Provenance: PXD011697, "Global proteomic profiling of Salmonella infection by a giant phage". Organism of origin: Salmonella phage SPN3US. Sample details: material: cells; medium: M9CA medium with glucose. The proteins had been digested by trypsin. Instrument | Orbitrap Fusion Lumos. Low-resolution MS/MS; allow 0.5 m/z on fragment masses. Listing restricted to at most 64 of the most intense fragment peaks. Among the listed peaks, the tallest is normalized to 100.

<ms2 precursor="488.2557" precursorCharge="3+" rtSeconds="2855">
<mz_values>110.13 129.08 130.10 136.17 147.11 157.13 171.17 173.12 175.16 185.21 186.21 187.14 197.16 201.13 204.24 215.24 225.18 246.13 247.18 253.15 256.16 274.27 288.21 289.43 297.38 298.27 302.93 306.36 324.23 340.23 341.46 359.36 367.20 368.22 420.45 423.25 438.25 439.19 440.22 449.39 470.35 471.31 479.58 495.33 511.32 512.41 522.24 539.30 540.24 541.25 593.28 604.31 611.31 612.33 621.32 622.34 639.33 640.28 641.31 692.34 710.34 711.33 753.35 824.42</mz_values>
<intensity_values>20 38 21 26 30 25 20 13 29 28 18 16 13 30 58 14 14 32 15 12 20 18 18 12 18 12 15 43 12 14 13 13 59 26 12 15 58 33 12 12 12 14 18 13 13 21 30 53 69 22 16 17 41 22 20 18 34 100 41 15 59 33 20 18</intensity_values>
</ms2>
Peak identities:
ion	m/z
y1	147.11
y2	204.24
y3	367.20
y4	438.25
y5	539.30
y6	640.28
y7	753.35
y8	824.42
b3	324.23
b5	540.24
b6	639.33
b7	710.34
y1-H2O	129.08
b7-H2O	692.34
b5-H2O or y5-NH3	522.24
b6-H2O or b12-H2O++	621.32
imm H	110.13
imm Y	136.17
b5 13C	541.25
y6 13C	641.31
b7 13C	711.33
Assignment: VSHDTVALTTAYGK
Estimated probability: 99%
Lower-ranked matches: nothing close
PTMs: none
Molecular formula: C64H103N17O22
Precursor mass error: -0.7 ppm
Backbone bonds with an ion: 10 of 13
Protein match: Putative DNA-directed RNA polymerase beta subunit 5 (SPN3US_0241, G5DEY4)
Residues: 545-558
Protein's organism: Salmonella phage